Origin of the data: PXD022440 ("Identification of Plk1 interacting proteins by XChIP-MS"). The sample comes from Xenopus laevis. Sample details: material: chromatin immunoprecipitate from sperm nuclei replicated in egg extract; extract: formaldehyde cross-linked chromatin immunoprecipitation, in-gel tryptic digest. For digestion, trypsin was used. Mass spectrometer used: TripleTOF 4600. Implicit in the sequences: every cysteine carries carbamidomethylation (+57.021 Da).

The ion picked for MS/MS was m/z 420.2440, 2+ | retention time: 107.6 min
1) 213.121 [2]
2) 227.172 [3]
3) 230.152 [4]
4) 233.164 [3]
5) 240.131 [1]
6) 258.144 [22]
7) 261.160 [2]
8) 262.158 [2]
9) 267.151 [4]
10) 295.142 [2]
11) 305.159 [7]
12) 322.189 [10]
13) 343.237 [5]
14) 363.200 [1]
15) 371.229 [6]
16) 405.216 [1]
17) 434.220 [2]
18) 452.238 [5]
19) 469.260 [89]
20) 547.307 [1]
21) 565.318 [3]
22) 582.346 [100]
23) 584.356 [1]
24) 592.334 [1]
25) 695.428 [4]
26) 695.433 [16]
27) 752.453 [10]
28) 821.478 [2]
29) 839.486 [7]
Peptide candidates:
1) SGLIFFR 99%
Chemical formula: C41H62N10O9; Matched intensity: 88%; Backbone bonds with an ion: 5 of 6; Observed mass: 838.473 Da; Order not fixed by the main ion series: F6-R7
Annotation:
230.15  a3
233.16  int. IF-CO
240.13  b3-H2O
258.14  b3
261.16  int. IF
305.16  y2-NH3
322.19  y2
343.24  a4
371.23  b4
452.24  y3-NH3
469.26  y3
565.32  y4-NH3
582.35  y4
695.43  y5
752.45  y6
839.49  prec